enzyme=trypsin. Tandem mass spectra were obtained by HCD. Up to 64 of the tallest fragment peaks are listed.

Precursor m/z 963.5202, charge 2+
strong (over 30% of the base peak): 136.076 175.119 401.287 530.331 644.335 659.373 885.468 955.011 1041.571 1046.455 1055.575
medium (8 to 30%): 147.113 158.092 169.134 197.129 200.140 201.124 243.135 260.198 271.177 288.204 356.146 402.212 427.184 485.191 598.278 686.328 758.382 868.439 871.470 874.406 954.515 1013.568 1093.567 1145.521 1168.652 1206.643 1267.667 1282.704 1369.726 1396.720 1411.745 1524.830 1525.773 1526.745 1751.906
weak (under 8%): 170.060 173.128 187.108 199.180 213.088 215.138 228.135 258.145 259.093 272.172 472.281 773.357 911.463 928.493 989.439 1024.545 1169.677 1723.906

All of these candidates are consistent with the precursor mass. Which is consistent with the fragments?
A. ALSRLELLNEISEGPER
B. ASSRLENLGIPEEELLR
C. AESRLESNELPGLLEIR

B

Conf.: firm, 99%
Interpreted peaks:
158.092 → y1-NH3
175.119 → y1
200.140 → internal-NL-CO
215.138 → internal-LE-CO
228.135 → internal-NL
243.135 → internal-LE
259.093 → internal-EE
271.177 → y2-NH3
288.204 → y2
356.146 → internal-PEE
401.287 → y3
402.212 → b4
485.191 → internal-PEEE
530.331 → y4
644.335 → b6
659.373 → y5
758.382 → b7
868.439 → y7-NH3
871.470 → b8
885.468 → y7
911.463 → b9-NH3
928.493 → b9
954.515 → precursor-H2O++
955.011 → precursor-NH3++
1024.545 → b10-NH3
1041.571 → b10
1055.575 → y9
1168.652 → y10
1267.667 → b12
1282.704 → y11
1396.720 → b13
1411.745 → y12
1524.830 → y13
1751.906 → b16